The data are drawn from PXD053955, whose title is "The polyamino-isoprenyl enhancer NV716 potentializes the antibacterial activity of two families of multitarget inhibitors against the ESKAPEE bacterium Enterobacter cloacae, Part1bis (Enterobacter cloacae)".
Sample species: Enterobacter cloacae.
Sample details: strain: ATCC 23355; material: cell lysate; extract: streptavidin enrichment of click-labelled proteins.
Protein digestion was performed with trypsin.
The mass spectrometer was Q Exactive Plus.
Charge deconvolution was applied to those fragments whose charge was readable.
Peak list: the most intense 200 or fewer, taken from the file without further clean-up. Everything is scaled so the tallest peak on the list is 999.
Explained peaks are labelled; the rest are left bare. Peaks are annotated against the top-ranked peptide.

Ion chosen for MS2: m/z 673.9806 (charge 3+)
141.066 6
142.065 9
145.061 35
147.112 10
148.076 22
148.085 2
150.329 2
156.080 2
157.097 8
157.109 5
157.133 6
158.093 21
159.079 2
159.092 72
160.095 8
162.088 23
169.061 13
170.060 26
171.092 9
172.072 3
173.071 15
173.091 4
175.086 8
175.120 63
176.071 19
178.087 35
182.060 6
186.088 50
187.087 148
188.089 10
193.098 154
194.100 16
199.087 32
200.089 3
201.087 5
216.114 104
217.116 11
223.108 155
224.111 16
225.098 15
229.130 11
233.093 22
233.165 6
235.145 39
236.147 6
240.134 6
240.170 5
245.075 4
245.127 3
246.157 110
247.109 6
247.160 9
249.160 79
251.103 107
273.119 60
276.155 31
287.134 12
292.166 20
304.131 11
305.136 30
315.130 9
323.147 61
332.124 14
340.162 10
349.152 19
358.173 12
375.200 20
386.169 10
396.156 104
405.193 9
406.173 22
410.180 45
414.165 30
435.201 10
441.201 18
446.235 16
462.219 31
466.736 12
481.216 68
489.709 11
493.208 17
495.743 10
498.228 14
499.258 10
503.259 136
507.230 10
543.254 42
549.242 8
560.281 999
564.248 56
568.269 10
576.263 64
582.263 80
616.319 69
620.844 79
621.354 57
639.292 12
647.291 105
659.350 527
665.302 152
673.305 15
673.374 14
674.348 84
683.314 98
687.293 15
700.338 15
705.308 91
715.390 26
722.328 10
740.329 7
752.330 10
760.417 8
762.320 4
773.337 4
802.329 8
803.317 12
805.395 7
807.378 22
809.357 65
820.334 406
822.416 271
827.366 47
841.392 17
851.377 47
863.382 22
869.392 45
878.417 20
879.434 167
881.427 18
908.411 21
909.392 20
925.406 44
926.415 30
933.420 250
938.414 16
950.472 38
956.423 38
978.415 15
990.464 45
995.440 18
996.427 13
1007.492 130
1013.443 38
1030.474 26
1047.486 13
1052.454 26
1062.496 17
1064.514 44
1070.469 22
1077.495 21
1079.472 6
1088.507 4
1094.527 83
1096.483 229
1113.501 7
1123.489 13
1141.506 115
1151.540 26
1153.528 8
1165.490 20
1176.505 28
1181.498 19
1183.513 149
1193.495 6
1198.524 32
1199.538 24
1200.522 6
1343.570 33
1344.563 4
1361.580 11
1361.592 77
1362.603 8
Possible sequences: unknown